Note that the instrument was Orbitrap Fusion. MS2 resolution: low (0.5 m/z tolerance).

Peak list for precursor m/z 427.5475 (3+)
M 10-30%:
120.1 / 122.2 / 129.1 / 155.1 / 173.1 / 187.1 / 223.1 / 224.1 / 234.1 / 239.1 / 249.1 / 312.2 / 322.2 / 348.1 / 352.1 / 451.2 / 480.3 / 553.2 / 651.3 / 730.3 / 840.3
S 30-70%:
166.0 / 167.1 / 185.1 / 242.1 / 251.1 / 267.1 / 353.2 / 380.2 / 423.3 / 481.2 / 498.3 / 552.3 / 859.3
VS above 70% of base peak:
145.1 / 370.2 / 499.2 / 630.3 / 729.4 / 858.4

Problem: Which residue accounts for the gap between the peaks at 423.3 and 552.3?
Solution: Observed 129.0, residue mass 129.0, matched to glutamate (E).

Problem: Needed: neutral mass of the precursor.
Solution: That works out to 1279.621 Da: (m/z − 1.00728) × 3.

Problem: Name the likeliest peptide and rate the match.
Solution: TAIHEVMEQGR[Label:13C(6)15N(4)]
How sure: confident, 99%
Lower-ranked matches: none

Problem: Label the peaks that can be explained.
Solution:
ion	m/z
a(2)	145.1
b(2)-18	155.1
y(1)-18	167.1
b(2)	173.1
y(1)	185.1
y(2)	242.1
y(3)-18	352.1
y(3)	370.2
b(4)	423.3
y(8)^2+	498.3
y(4)	499.2
b(5)	552.3
b(5) isotope	553.2
y(5)	630.3
b(6)	651.3
y(6)	729.4
y(6) isotope	730.3
y(7)	858.4
y(7) isotope	859.3

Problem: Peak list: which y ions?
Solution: y1, y2, y3, y4, y5, y6, y7 and y8.

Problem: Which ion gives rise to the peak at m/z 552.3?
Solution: The signal at m/z 552.3 is annotated b(5): the first 5 residues (TAIHE), charge 1+.